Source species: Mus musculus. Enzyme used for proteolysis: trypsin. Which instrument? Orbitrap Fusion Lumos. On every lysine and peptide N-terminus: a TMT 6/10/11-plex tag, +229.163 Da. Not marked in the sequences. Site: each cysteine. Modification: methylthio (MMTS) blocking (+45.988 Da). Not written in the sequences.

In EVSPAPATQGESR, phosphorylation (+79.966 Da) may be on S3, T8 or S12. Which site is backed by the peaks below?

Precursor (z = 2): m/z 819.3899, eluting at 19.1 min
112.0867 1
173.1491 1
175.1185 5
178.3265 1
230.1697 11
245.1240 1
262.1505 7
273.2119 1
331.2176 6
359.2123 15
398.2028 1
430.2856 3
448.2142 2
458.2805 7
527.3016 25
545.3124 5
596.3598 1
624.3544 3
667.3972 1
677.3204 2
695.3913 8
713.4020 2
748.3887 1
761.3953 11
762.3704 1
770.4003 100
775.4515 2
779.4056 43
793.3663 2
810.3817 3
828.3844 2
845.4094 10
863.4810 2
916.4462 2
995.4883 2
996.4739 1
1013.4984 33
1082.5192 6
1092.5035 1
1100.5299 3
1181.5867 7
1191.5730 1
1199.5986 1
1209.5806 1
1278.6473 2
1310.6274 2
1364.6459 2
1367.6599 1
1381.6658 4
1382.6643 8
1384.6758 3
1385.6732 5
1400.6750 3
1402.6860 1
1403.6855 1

Site = S3; peptide = EVS(ph)PAPATQGESR. A modification at S3 accounts for b5 at 793.3663, y8 at 845.4094 and y10 at 1013.4984, whereas one at T8 does not. Supporting ion data: y2 at 262.1505, y8 at 845.4094 and y10 at 1013.4984. Fit: S3, not S12.

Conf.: 0.99
Explained peaks:
precursor-H3PO4^2 770.4003
y10 1013.4984
b3-H3PO4 527.3016
b1 359.2123
whole tag 230.1697
y8 845.4094
b5-H3PO4 695.3913
y12-H3PO4 1181.5867
y2 262.1505
b2 458.2805
a1 331.2176
y11-H3PO4 1082.5192
y1 175.1185
a2 430.2856
b4-H3PO4 624.3544
precursor-H2O^2 810.3817
b7-H3PO4 863.4810
b5 793.3663
y9 916.4462
y8-NH3 828.3844
y10-H2O 995.4883
b11-H3PO4 1278.6473
y4 448.2142
y6 677.3204
y10-NH3 996.4739
immonium R-NH3 112.0867
y2-NH3 245.1240
internal PATQ 398.2028